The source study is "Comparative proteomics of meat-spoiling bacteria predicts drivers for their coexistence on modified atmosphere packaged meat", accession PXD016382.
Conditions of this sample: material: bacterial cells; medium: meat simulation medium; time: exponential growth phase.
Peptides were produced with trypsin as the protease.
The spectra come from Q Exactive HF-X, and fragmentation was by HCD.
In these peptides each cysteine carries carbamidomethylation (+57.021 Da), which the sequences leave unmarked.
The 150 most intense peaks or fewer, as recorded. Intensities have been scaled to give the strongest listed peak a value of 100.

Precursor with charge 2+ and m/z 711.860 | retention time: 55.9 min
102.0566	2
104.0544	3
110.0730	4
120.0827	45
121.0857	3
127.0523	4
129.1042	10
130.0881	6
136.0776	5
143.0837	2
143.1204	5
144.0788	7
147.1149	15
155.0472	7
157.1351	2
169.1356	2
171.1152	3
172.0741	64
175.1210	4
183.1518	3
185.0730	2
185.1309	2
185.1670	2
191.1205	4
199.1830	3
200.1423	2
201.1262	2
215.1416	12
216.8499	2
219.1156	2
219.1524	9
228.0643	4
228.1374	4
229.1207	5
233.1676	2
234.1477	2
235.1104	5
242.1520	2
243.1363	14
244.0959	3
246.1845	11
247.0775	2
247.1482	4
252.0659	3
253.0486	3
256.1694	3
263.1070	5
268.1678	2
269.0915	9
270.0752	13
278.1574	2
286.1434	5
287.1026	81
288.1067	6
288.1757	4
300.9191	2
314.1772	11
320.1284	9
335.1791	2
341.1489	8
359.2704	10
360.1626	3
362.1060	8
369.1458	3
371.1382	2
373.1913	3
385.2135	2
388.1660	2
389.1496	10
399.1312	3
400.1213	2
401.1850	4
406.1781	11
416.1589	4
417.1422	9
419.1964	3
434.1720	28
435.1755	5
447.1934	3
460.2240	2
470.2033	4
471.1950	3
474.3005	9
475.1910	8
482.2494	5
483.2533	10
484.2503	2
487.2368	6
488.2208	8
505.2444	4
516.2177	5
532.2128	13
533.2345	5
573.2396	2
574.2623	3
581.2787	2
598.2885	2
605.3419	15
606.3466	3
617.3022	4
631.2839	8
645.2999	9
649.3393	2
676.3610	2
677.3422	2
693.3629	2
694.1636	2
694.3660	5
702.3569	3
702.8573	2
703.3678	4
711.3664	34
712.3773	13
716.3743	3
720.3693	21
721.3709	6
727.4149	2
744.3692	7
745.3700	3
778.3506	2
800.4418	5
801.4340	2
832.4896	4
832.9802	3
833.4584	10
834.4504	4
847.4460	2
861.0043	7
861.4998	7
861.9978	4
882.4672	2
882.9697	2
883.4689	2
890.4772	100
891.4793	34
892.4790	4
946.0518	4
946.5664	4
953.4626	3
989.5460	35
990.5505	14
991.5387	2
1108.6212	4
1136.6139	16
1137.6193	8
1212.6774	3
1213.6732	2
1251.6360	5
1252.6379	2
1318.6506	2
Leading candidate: NGDFVGIDMDIVK (99%)
Molecular formula: C62H99N15O21S
Calculated monoisotopic mass: 1421.6861 Da
Matched intensity: 64%
Cleavages seen: 11 of 12
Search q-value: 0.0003
Protein match: Glutamine ABC transporter substrate-binding protein GlnH (BTBSAS_90038, A0A1D2L6T5)
Precursor neutral mass: 1421.705 Da
Residues whose order the peaks leave open: N1-G2
Assigned peaks: y8 = 890.4772; b3 = 287.1026; b2 = 172.0741; immonium F = 120.0827; y9 = 989.5460; y8 iso1 = 891.4793; b4 = 434.1720; y6 = 720.3693; y10 = 1136.6139; y1 = 147.1149; y5 = 605.3419; y9 iso1 = 990.5505; b3-NH3 = 270.0752; y2 = 246.1845; a4 = 406.1781; y7 = 833.4584; y1-H2O = 129.1042; y3 = 359.2704; internal FV-CO = 219.1524; b3-H2O = 269.0915; b4-NH3 = 417.1422; y4 = 474.3005; internal GDF = 320.1284; internal DMD = 362.1060; y10 iso1 = 1137.6193; internal IDMD = 475.1910; b2-NH3 = 155.0472; a2 = 144.0788; y1-NH3 = 130.0881; y6 iso1 = 721.3709; b3 iso1 = 288.1067; internal GI-CO = 143.1204; internal GID = 286.1434; internal DF-CO = 235.1104; b4 iso1 = 435.1755; internal DF = 263.1070; internal ID = 229.1207; b5-NH3 = 516.2177; y11 = 1251.6360; y8 iso2 = 892.4790; internal FV = 247.1482; b4-H2O = 416.1589; y6-H2O = 702.3569; y5 iso1 = 606.3466; internal GDFV = 419.1964; internal GI = 171.1152; internal IDM = 360.1626; immonium F iso1 = 121.0857; immonium M = 104.0544; internal VGID = 385.2135; internal ID-CO = 201.1262; b6-NH3 = 573.2396; y11 iso1 = 1252.6379; internal DM = 247.0775